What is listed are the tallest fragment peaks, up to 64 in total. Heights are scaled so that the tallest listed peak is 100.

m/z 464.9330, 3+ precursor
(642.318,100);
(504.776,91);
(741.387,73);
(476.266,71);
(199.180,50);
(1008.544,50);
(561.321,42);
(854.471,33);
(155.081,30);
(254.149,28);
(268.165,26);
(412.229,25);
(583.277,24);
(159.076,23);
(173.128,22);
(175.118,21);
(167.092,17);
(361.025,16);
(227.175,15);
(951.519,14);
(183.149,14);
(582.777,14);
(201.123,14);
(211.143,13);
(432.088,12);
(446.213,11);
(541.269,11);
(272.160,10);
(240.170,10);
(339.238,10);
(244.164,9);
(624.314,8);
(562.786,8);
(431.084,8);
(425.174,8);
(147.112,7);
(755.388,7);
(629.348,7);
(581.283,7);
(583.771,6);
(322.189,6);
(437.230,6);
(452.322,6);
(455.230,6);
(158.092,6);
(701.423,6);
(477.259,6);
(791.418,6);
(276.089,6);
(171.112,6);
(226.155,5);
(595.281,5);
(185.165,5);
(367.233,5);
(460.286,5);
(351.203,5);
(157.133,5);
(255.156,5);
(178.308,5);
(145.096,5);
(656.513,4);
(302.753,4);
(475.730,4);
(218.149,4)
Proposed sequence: ASIIGPLVTEH(+57.02)AK 90%
Mods: carbamidomethylation on H11 | Molecular formula: C62H105N17O19 | Error: -0.1 ppm | Intensity explained: 71% | Bond coverage: 11 of 12 | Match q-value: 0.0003 | Neutral mass: 1391.777 Da | Order not shown by the fragments: A1-S2
Annotation:
147.112: y1+ +K
218.149: y2+ +A
412.229: y3+ +H(+57.02)
541.269: y4+ +E
642.318: y5+ +T
741.387: y6+ +V
854.471: y7+ +L
951.519: y8+ +P
476.266: y8++
1008.544: y9+ +G
504.776: y9++
561.321: y10++ +I
159.076: b2+ +AS
272.160: b3+ +I
201.123: y2-NH3+
624.314: y5-H2O+
254.149: b3-H2O+
367.233: b4-H2O+
244.164: a3+
155.081: internal-GP
171.112: internal-IG
183.149: internal-PL-CO
199.180: internal-II-CO
211.143: internal-PL
227.175: internal-II
268.165: internal-IGP
425.174: internal-TEH(+57.02)

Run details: The sample comes from Arabidopsis thaliana. The enzyme used for digestion was trypsin.